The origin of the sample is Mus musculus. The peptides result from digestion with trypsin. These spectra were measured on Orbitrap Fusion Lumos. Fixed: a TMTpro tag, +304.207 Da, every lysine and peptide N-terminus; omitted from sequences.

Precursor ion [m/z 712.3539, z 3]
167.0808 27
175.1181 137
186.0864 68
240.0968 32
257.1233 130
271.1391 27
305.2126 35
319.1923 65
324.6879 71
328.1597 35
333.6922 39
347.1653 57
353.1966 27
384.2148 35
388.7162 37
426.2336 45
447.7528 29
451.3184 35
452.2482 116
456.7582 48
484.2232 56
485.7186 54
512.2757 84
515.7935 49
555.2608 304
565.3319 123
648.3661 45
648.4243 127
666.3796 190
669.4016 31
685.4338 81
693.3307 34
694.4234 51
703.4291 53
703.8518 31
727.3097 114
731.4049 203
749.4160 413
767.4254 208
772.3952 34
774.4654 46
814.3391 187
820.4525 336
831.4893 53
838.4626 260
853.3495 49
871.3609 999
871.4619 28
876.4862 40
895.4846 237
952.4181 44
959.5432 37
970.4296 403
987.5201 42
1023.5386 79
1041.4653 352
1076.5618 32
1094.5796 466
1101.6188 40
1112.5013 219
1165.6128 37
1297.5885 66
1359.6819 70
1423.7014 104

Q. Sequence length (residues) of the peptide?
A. Length: 19 residues.

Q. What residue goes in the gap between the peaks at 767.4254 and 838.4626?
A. gap=71.0372; residue=alanine (A); residue mass=71.0371

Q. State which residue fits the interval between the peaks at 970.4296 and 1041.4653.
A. Observed 71.0357, residue mass 71.0371, matched to alanine (A).

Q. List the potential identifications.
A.
  M(ox)LTTAGQAAVGSGDAHGDR (99%)

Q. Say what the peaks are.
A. 175.1181 -> y(1) | 347.1653 -> y(3) | 484.2232 -> y(4) | 555.2608 -> y(5) | 727.3097 -> y(7) | 814.3391 -> y(8) | 871.3609 -> y(9) | 970.4296 -> y(10) | 485.7186 -> y(10)++ | 1041.4653 -> y(11) | 1112.5013 -> y(12) | 1297.5885 -> y(14) | 452.2482 -> b(1) | 565.3319 -> b(2) | 666.3796 -> b(3) | 767.4254 -> b(4) | 838.4626 -> b(5) | 895.4846 -> b(6) | 1023.5386 -> b(7) | 1094.5796 -> b(8) | 1165.6128 -> b(9) | 853.3495 -> y(9)-H2O | 952.4181 -> y(10)-H2O | 648.3661 -> b(3)-H2O | 703.4291 -> b(4)-CH4SO | 749.4160 -> b(4)-H2O | 774.4654 -> b(5)-CH4SO | 820.4525 -> b(5)-H2O | 831.4893 -> b(6)-CH4SO | 959.5432 -> b(7)-CH4SO | 1076.5618 -> b(8)-H2O | 1101.6188 -> b(9)-CH4SO | 186.0864 -> int GQ | 257.1233 -> int AGQ | 271.1391 -> int QAA | 328.1597 -> int AGQA | 305.2126 -> intact tag

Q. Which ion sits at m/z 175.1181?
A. m/z 175.1181 is assigned as y(1), that is, the last residue (R), charge 1+.

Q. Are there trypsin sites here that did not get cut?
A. None present.